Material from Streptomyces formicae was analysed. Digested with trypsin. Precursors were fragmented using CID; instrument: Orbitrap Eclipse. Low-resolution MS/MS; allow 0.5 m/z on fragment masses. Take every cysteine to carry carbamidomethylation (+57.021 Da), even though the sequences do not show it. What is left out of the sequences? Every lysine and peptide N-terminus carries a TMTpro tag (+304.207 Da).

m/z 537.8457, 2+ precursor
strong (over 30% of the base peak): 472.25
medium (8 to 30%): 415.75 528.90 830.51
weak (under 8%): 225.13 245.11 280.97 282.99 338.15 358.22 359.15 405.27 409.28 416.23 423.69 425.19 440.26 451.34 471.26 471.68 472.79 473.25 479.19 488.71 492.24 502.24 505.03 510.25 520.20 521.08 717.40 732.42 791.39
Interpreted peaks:
- 245.11: y2
- 717.40: b5
- 830.51: b6
- 528.90: prec-H2O(2+)
Sequence: AQAAALLL
Conf.: 0.90
Alternatives: -
Mods: only the fixed ones; Formula: C43[13C]7H88N10[15N]2O13; Error: -0.1 ppm; Bond coverage: 2 of 7; From protein: NAD(P)H oxidoreductase YRKL, Putative NADPH-quinone reductase (Modulator of drug activity B), Flavodoxin 2 (KY5_3688, A0A291QB23); Taxon: Streptomyces formicae; Precursor neutral mass: 1073.677 Da; Residues the ladder does not order: A1-A5